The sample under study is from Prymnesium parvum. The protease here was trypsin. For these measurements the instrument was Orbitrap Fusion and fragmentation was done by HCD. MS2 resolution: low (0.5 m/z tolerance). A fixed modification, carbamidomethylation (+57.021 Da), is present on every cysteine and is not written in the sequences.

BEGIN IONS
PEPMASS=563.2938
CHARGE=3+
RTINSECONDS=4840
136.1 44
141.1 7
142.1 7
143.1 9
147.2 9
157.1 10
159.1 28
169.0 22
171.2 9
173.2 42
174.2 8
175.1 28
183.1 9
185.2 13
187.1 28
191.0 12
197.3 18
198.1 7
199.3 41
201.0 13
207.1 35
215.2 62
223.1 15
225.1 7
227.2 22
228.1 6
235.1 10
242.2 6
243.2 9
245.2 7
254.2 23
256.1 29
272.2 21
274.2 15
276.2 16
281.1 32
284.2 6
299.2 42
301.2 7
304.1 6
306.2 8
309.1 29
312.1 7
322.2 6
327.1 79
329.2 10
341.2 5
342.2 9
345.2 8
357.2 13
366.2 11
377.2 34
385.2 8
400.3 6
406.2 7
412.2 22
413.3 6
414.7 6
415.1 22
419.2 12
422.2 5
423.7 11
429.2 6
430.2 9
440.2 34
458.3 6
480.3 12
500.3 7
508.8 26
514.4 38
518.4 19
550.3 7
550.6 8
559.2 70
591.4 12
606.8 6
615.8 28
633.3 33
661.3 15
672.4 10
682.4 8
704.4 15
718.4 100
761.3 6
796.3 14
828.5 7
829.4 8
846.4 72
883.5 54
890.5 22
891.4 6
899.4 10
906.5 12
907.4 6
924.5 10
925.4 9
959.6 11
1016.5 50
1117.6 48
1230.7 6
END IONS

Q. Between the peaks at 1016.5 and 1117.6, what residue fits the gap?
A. Gap 101.1: threonine (T), residue mass 101.0.

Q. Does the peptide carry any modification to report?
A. No modification to report.

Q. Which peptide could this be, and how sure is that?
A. EGSALITGLQGFHTTR (prob. 99%)

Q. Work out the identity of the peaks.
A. 175.1 -> y(1), 276.2 -> y(2), 377.2 -> y(3), 661.3 -> y(5), 718.4 -> y(6), 846.4 -> y(7), 423.7 -> y(7)^2, 959.6 -> y(8), 480.3 -> y(8)^2, 1016.5 -> y(9), 508.8 -> y(9)^2, 1117.6 -> y(10), 559.2 -> y(10)^2, 1230.7 -> y(11), 615.8 -> y(11)^2, 187.1 -> b(2), 274.2 -> b(3), 345.2 -> b(4), 458.3 -> b(5), 157.1 -> y(1)-H2O, 828.5 -> y(7)-H2O, 829.4 -> y(7)-NH3, 550.3 -> y(10)-H2O^2, 606.8 -> y(11)-H2O^2, 169.0 -> b(2)-H2O, 256.1 -> b(3)-H2O, 327.1 -> b(4)-H2O, 440.2 -> b(5)-H2O, 159.1 -> a(2), 430.2 -> a(5), 514.4 -> y(4) or b(11)^2, 672.4 -> b(7) or y(12)^2